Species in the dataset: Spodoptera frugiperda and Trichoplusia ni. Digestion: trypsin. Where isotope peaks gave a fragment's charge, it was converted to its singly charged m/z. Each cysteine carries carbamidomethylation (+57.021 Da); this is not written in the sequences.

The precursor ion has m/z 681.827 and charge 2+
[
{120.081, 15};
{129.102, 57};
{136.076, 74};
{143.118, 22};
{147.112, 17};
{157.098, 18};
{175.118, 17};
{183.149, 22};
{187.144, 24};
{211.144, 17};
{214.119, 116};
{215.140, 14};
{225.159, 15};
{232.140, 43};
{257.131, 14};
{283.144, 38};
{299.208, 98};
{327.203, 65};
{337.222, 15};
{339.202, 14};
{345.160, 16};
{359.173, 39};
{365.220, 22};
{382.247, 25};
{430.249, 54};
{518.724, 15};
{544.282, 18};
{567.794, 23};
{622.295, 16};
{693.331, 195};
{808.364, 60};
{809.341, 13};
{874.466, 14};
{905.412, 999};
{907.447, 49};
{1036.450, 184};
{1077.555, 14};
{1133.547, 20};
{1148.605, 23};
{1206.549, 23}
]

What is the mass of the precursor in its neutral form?
It comes to 1361.639 Da, via (m/z − 1.00728) × 2.

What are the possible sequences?
  GVGLMPDANFEGR - 99%

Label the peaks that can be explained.
- y8, 905.412
- y6, 693.331
- y9, 1036.450
- b3, 214.119
- a4, 299.208
- b4, 327.203
- y7, 808.364
- a2, 129.102
- y2, 232.140
- y11, 1206.549
- b2, 157.098
- y1, 175.118
- y5, 622.295
- y9++, 518.724
- imm. F, 120.081

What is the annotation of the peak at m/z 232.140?
You are looking at y2 at m/z 232.140, which corresponds to the last 2 residues (GR), charge 1+.

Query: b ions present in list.
b2, b3 and b4.

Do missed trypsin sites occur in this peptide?
It has none.

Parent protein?
Lysosomal-trafficking regulator (LOC113497450, A0A7E5VWT8, Trichoplusia ni), residues 2342 to 2354.